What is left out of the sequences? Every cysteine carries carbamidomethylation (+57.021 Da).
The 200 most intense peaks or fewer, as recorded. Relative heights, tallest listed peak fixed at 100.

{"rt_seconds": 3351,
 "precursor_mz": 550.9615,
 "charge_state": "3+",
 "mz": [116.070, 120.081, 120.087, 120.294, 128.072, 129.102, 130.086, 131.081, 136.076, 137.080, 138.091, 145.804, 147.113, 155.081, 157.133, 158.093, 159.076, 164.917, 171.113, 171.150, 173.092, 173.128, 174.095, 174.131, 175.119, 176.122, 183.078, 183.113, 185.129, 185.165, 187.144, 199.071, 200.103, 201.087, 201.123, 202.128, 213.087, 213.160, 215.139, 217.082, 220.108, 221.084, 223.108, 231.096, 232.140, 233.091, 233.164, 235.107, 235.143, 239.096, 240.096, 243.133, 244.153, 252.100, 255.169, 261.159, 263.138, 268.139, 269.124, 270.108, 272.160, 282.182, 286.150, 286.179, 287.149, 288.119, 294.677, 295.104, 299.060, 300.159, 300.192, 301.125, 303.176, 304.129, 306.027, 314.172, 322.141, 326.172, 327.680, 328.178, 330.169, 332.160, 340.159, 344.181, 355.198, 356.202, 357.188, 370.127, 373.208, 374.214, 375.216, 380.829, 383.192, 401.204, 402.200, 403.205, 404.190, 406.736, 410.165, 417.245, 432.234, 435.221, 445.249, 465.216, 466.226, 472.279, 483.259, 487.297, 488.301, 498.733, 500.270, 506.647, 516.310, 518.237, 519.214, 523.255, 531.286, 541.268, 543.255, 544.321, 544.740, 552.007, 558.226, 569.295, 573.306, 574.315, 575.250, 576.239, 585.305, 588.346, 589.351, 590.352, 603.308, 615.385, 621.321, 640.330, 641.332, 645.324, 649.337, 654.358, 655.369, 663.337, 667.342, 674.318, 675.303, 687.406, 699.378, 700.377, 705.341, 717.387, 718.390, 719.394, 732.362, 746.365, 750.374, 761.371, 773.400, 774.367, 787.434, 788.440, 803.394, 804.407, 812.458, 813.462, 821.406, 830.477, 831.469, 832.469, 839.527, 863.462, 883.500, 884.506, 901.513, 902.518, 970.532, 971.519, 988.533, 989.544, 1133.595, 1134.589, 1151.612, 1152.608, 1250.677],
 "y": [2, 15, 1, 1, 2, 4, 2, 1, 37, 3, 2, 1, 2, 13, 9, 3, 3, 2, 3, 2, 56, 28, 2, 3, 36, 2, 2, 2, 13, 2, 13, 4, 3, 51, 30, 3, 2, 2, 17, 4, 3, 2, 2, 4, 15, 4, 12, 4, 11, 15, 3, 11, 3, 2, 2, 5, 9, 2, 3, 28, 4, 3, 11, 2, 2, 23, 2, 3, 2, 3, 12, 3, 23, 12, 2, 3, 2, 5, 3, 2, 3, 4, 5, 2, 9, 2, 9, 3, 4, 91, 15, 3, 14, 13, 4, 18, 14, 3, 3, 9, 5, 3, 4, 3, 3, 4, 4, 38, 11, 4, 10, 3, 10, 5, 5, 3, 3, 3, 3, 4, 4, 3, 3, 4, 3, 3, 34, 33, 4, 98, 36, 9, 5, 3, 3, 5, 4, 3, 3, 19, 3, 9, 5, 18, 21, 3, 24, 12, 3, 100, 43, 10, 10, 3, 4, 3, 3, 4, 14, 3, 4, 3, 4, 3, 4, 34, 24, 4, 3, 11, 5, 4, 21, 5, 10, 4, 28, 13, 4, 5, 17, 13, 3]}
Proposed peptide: AESIVYSALETLAQR
Conf.: 0.99
Formula: C72H119N19O25 | Calculated monoisotopic mass: 1649.8625 Da | Intensity explained: 70% | Bonds covered: 13 of 14 | Termini: one end was not made by the enzyme | Order taken from the database: A1-E2
Peaks accounted for:
131.081	int. SA-CO
136.076	immonium Y
137.080	immonium Y 13C
157.133	int. AL-CO
158.093	y(1)-NH3
159.076	int. SA
173.092	a(2)
173.128	int. SI-CO
174.095	a(2) 13C
174.131	int. SI-CO 13C
175.119	y(1)
176.122	y(1) 13C
183.078	b(2)-H2O
183.113	int. SI-H2O
185.129	int. AL
185.165	int. IV-CO
187.144	int. TL-CO
199.071	int. ES-H2O
200.103	int. AQ
201.087	b(2)
201.123	int. SI
202.128	int. SI 13C
213.087	int. ET-H2O
213.160	int. IV
215.139	int. TL
217.082	int. ES
231.096	int. ET
235.143	int. VY-CO
243.133	int. LE
244.153	y(4)^2
263.138	int. VY
270.108	b(3)-H2O
272.160	int. SAL
282.182	int. SIV-H2O
286.150	y(2)-NH3
288.119	b(3)
294.677	y(5)^2
300.192	int. SIV
303.176	y(2)
304.129	int. YSA-H2O
314.172	int. ALE
322.141	int. YSA
326.172	int. LET-H2O
344.181	int. LET
356.202	y(3)-H2O
357.188	y(3)-NH3
373.208	a(4)
374.214	y(3)
375.216	y(3) 13C
383.192	b(4)-H2O
401.204	b(4)
406.736	y(7)-H2O^2
435.221	int. YSAL
472.279	a(5)
487.297	y(4)
488.301	y(4) 13C
500.270	b(5)
588.346	y(5)
589.351	y(5) 13C
590.352	y(5) 13C2
645.324	b(6)-H2O
663.337	b(6)
699.378	y(6)-H2O
700.377	y(6)-H2O 13C
717.387	y(6)
718.390	y(6) 13C
719.394	y(6) 13C2
732.362	b(7)-H2O
750.374	b(7)
803.394	b(8)-H2O
812.458	y(7)-H2O
813.462	y(7)-H2O 13C
821.406	b(8)
830.477	y(7)
883.500	y(8)-H2O
884.506	y(8)-H2O 13C
901.513	y(8)
902.518	y(8) 13C
970.532	y(9)-H2O
971.519	y(9)-NH3
988.533	y(9)
989.544	y(9) 13C
1133.595	y(10)-H2O
1134.589	y(10)-NH3
1151.612	y(10)
1152.608	y(10) 13C
1250.677	y(11)

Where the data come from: Conditions of this sample: method: data-dependent acquisition. The protein sample was treated with trypsin for digestion. MS/MS fragmentation: HCD.